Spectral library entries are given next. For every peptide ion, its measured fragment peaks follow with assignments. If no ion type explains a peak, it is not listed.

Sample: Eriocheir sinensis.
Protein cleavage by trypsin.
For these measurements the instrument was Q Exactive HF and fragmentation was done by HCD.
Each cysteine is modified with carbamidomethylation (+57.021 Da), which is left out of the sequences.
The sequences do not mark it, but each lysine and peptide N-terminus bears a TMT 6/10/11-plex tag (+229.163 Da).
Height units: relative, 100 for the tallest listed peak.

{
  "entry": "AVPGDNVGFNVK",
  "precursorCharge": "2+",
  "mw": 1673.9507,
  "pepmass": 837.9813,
  "masses": [120.081, 230.170, 273.212, 301.207, 372.280, 376.275, 384.152, 400.275, 475.344, 483.221, 589.387, 638.347, 669.377, 736.456, 783.419, 793.477, 828.981, 829.469, 854.491, 882.490, 892.543, 939.508, 1006.587, 1200.623, 1258.664, 1275.688, 1299.682, 1374.751],
  "heights": [2, 56, 18, 80, 30, 37, 4, 100, 10, 6, 15, 11, 25, 7, 8, 24, 2, 13, 2, 6, 5, 3, 25, 5, 4, 68, 3, 5],
  "assignment": ["imm. F", "cleaved tag", "a1+", "b1+", "a2+", "y1+", "int(PGDN)", "b2+", "y2+", "int(PGDNV)", "y3+", "y10++", "b5+", "y4+", "b6+", "y5+", "precursor-H2O++", "precursor-NH3++", "a7+", "b7+", "y6+", "b8+", "y7+", "b10+", "y10-NH3+", "y10+", "b11+", "y11+"]
}
Chance of being right: 0.99